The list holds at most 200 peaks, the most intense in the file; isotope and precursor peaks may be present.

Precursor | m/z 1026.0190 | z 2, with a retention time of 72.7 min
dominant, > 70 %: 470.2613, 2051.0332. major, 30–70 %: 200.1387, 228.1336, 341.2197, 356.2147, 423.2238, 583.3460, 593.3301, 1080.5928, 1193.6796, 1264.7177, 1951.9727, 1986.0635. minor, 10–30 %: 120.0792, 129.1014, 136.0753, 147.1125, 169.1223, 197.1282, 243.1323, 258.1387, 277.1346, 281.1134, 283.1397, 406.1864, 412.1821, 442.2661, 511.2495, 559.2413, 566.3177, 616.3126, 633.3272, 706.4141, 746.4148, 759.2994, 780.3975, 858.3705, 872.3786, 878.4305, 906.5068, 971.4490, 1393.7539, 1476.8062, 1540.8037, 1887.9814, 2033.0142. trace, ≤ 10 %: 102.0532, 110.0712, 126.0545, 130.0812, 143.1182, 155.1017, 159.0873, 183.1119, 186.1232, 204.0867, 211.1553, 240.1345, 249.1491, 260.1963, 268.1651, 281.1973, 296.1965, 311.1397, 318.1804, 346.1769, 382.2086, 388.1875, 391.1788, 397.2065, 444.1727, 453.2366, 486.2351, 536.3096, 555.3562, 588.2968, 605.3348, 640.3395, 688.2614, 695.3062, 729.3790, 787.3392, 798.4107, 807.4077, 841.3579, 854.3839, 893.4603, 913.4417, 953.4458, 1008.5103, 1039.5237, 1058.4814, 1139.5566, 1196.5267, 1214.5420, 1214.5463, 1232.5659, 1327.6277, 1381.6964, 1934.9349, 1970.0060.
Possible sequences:
* VPANEM[+15.9949]EAISSSLLGIFEK	very high, 99%
Calculated monoisotopic mass: 2050.0293 Da
Measured neutral mass: 2050.023 Da
Order taken from the database: S11-L13, F17-E18
Annotation: precursor at 2051.0332 | y10 at 1080.5928 | y18 at 1951.9727 | y3 at 423.2238 | y5 at 593.3301 | y12 at 1264.7177 | y11 at 1193.6796 | imm. F at 120.0792 | y13 at 1393.7539 | y18-64 at 1887.9814 | y1-18 at 129.1014 | y6 at 706.4141 | b9 at 971.4490 | int(PAN) at 283.1397 | y1 at 147.1125 | b8 at 858.3705 | b2 at 197.1282 | int(PANE) at 412.1821 | b5 at 511.2495 | y14 at 1540.8037 | b4 at 382.2086 | b3 at 268.1651 | y4 at 536.3096 | y18-17 at 1934.9349 | b13-18 at 1327.6277 | int(PANEM[+15.9949]E) at 688.2614 | b7 at 787.3392 | b9-18 at 953.4458 | b12-18 at 1214.5420 | b10 at 1058.4814 | int(GIF) at 318.1804

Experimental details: Cleavage enzyme: trypsin.